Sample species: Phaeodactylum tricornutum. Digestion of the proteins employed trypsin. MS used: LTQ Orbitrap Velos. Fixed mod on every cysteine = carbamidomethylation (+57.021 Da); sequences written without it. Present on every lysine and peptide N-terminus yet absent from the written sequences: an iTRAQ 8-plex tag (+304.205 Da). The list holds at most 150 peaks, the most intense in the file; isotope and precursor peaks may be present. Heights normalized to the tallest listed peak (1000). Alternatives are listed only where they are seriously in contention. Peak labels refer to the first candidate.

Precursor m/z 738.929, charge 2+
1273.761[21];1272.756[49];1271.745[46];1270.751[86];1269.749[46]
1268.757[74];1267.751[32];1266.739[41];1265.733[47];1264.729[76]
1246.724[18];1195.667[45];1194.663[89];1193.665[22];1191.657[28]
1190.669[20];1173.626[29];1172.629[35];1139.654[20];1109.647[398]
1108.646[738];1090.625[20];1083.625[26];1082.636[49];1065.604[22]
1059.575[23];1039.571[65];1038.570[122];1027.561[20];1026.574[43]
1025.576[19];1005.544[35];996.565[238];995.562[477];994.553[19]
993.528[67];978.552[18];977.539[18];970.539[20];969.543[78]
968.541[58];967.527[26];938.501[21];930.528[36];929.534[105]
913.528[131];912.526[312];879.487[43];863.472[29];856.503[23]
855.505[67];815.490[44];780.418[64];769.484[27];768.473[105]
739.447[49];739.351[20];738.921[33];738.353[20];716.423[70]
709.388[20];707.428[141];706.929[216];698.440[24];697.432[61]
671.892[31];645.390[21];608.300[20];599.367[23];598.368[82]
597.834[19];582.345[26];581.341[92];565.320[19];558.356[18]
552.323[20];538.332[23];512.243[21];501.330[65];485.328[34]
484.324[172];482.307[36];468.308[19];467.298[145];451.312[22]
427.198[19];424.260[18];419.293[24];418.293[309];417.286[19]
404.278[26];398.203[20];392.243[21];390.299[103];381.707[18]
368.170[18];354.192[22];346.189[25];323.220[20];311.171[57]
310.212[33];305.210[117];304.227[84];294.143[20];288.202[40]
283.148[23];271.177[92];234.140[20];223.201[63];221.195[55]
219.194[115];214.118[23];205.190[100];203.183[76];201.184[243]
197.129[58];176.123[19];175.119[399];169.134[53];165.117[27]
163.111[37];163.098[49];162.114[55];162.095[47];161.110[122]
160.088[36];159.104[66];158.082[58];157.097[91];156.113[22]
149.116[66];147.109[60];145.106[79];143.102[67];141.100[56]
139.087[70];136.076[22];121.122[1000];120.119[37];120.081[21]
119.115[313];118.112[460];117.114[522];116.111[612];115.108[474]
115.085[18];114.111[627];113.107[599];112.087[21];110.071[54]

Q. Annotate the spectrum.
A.
175.119 → y1 +R
288.202 → y2 +L
484.324 → y4 +PV
598.368 → y5 +N
697.432 → y6 +V
768.473 → y7 +A
855.505 → y8 +S
912.526 → y9 +G
1059.575 → y10 +M(ox)
418.293 → b1 +L
709.388 → b4 +M(ox)GS
780.418 → b5 +A
879.487 → b6 +V
993.528 → b7 +N
271.177 → y2-NH3
467.298 → y4-NH3
581.341 → y5-NH3
995.562 → y10-CH4SO
501.330 → b2-CH4SO
558.356 → b3-CH4SO
645.390 → b4-CH4SO
716.423 → b5-CH4SO
815.490 → b6-CH4SO
929.534 → b7-CH4SO
1172.629 → b9-NH3
390.299 → a1
706.929 → precursor-CH4SO(2+)
310.212 → int PVL
311.171 → int VNP
112.087 → imm R-NH3
305.210 → intact tag
113.107 → tag reporter
114.111 → tag reporter
115.108 → tag reporter
116.111 → tag reporter
117.114 → tag reporter
118.112 → tag reporter
119.115 → tag reporter
120.119 → tag reporter
121.122 → tag reporter
176.123 → y1 isotope
419.293 → b1 isotope
485.328 → y4 isotope
582.345 → y5-NH3 isotope
599.367 → y5 isotope
698.440 → y6 isotope
707.428 → precursor-CH4SO(2+) isotope
856.503 → y8 isotope
913.528 → y9 isotope
996.565 → y10-CH4SO isotope
1173.626 → b9-NH3 isotope

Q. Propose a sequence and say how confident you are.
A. LM(ox)GSAVNPVLR
Certainty: 0.99

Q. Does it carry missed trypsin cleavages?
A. No missed sites.

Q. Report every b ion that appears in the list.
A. b1, b4, b5, b6 and b7.

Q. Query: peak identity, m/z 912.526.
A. The m/z 912.526 peak is y9, meaning the last 9 residues (GSAVNPVLR), charge 1+.